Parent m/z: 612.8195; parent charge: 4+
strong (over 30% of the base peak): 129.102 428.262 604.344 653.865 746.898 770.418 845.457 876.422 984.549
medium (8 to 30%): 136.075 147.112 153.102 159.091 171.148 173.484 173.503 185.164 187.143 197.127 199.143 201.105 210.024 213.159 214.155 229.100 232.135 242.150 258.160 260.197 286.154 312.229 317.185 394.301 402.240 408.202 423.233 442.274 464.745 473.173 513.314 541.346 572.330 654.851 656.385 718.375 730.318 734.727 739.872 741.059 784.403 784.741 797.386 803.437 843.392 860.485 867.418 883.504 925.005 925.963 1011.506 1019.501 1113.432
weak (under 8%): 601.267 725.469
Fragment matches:
y1: 147.112
y2: 260.197
y7: 845.457
y7^2+: 423.233
y10^2+: 572.330
y11^2+: 653.865
y12^2+: 718.375
y13^2+: 746.898
y14^2+: 803.437
y20^3+: 784.403
b2: 229.100
b4: 473.173
b5: 601.267
b6: 730.318
b7: 843.392
y1-18: 129.102
a2: 201.105
Y immonium: 136.075
y20^3+ isotope: 784.741
Assignment: PMEDKELLGEYGLKPQC(cam)TVIK
Conf.: very high, 99%
Other contenders: n/a
Modified residues: carbamidomethylation on C17 | Calculated monoisotopic mass: 2447.2440 Da | Precursor error: +2.0 ppm | Bonds covered: 13 of 20 | Protein: Ubiquitin-like protein ISG15 (Isg15, Q64339) | Residues: 128-148 | Organism: Mus musculus | Measured neutral mass: 2447.249 Da | Order taken from the database: E3-D4, G12-K14, P15-V19

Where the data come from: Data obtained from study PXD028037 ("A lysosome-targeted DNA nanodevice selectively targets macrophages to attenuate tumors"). The sample is from Mus musculus. Proteolysis was carried out with trypsin. Instrument = Orbitrap Fusion Lumos; fragmentation = HCD.